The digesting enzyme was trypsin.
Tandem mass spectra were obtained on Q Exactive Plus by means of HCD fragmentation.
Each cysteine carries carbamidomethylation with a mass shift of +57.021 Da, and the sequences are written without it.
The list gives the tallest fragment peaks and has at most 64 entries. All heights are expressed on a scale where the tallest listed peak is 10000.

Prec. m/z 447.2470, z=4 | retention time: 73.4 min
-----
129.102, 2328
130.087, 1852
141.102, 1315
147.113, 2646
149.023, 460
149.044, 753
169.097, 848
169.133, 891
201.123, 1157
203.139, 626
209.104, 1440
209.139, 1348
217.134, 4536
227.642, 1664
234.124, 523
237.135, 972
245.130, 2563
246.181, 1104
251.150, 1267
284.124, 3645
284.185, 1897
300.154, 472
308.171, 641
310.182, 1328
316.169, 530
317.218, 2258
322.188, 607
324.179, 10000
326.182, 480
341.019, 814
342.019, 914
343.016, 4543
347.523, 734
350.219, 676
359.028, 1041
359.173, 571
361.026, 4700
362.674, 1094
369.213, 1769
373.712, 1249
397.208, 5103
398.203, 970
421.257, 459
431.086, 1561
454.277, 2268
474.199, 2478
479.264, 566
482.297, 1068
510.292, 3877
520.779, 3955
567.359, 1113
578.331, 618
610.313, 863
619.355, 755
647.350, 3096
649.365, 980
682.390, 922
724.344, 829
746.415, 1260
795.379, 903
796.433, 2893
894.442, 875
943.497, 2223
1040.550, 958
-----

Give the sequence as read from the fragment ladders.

The precursor's neutral mass is 1784.959 Da, given m/z 447.2470 and charge 4+.

From the C-terminus, the y series, with water plus one proton (19.018) as its origin:
y1 147.113: +128.095 = K
y2 246.181: +99.068 = V
y3 317.218: +71.037 = A
y4 454.277: +137.059 = H
y5 567.359: +113.082 = L/I
y6 682.390: +115.031 = D
y7 796.433: +114.043 = N
y8 943.497: +147.064 = F
y9 1040.550: +97.053 = P
How far from the last y ion to MH+? 745.42 = a gap, not read here

In the b series, reading runs from the N-terminus and begins at a proton (1.007):
b2 169.097: +168.090 = possibly A + P
b3 284.124: +115.027 = D
b4 397.208: +113.084 = L/I
b5 510.292: +113.084 = L/I
b6 647.350: +137.058 = H
b7 746.415: +99.065 = V

These singly charged ions give only part of the sequence: {168.090}DLLHVPFNDLHAVK. Read L as L or I.

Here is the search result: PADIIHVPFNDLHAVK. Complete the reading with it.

PA weighs 168.090, for the gap of 168.090.
Its calculated mass is 1784.957 Da, and the precursor gives 1784.959.

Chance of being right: 0.99
Peaks accounted for: 147.113 y1; 246.181 y2; 317.218 y3; 454.277 y4; 227.642 y4(2+); 567.359 y5; 284.185 y5(2+); 682.390 y6; 796.433 y7; 943.497 y8; 1040.550 y9; 520.779 y9(2+); 347.523 y9(3+); 169.097 b2; 284.124 b3; 397.208 b4; 510.292 b5; 647.350 b6; 324.179 b6(2+); 746.415 b7; 373.712 b7(2+); 610.313 b11(2+); 129.102 y1-H2O; 130.087 y1-NH3; 141.102 a2; 369.213 a4; 482.297 a5; 619.355 a6; 209.104 internal HA; 209.139 internal HV-CO; 217.134 internal PF-CO; 237.135 internal HV; 245.130 internal PF; 251.150 internal IH; 300.154 internal ADI; 308.171 internal HAV; 322.188 internal LHA; 350.219 internal IHV; 359.173 internal PFN; 421.257 internal LHAV; 474.199 internal PFND; 479.264 internal DIIH; 724.344 internal PFNDLH